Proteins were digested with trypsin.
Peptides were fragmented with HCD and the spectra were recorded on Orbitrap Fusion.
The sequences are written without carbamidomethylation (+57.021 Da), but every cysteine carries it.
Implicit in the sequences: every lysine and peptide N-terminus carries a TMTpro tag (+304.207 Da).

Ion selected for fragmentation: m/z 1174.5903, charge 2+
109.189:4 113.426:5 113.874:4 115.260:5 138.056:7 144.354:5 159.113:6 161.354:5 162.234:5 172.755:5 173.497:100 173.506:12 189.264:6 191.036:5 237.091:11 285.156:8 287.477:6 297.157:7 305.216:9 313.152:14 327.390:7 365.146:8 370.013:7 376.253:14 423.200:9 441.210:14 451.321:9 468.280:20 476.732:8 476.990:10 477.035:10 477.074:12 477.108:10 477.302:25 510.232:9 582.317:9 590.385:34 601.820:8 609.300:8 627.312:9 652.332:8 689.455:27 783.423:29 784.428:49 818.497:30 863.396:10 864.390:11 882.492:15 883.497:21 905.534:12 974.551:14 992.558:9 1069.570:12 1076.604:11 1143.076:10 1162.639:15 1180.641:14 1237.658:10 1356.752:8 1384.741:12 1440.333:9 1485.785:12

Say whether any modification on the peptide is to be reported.
The answer is no.

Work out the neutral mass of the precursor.
A neutral mass of 2347.166 Da follows from (m/z − 1.00728) × 2.

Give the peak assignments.
237.091 -> y2 +SM, 863.396 -> y10, 376.253 -> b1 +A, 477.302 -> b2 +T, 590.385 -> b3 +L, 689.455 -> b4 +V, 818.497 -> b5 +E, 905.534 -> b6 +S, 992.558 -> b7 +S, 1180.641 -> b9 +TS, 1237.658 -> b10 +G, 1384.741 -> b11 +F, 1485.785 -> b12 +T, 974.551 -> b7-H2O, 1162.639 -> b9-H2O, 313.152 -> internal PSGA, 441.210 -> internal PSGAGA, 305.216 -> intact tag

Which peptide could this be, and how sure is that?
ATLVESSTSGFTPSGAGASVSM
Posterior probability: 99%
Lower-ranked matches: none found

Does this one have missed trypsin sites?
None were missed.